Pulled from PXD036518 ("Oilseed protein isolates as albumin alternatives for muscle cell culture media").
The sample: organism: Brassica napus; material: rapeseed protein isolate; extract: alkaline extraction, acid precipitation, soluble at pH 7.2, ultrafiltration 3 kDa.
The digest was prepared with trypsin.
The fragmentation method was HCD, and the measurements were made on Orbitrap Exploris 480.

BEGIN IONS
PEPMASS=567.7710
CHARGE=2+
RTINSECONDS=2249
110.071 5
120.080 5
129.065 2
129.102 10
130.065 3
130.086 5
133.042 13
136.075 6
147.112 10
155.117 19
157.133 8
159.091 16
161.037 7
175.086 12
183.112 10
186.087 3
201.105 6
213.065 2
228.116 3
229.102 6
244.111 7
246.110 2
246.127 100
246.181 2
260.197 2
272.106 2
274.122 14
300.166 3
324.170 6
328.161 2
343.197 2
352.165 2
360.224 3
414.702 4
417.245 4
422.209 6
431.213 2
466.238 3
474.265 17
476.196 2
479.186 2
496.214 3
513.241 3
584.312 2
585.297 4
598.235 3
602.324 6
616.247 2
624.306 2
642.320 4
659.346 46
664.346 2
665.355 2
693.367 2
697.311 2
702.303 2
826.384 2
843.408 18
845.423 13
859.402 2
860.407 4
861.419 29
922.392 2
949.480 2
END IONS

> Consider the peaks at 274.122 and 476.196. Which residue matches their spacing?
It works out to 202.074, which fits tryptophan (W) with oxidation (residue mass 202.074).

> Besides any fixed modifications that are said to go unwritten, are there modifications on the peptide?
Yes, the peptide is modified: carbamidomethylation on C1 and oxidation on W3.

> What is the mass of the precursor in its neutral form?
In daltons, 1133.527, from (m/z − 1.00728) × 2.

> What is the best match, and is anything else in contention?
C(cam)IW(ox)GQGGNVK
P(correct): 90%

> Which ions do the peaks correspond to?
147.11 is y1, 246.18 is y2, 360.22 is y3, 417.25 is y4, 474.27 is y5, 602.32 is y6, 659.35 is y7, 861.42 is y8, 431.21 is y8++, 274.12 is b2, 476.20 is b3, 129.10 is y1-H2O, 130.09 is y1-NH3, 343.20 is y3-NH3, 585.30 is y6-NH3, 642.32 is y7-NH3, 133.04 is a1, 246.13 is a2, 186.09 is int(GQ), 328.16 is int(GGNV), 159.09 is immonium W

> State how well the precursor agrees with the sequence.
The calculated m/z comes out at 567.7717, for an error of -1.2 ppm.

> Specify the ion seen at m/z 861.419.
The identity of the m/z 861.419 peak is y8: the last 8 residues (WGQGGNVK), charge 1+.

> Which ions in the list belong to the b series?
b2 and b3.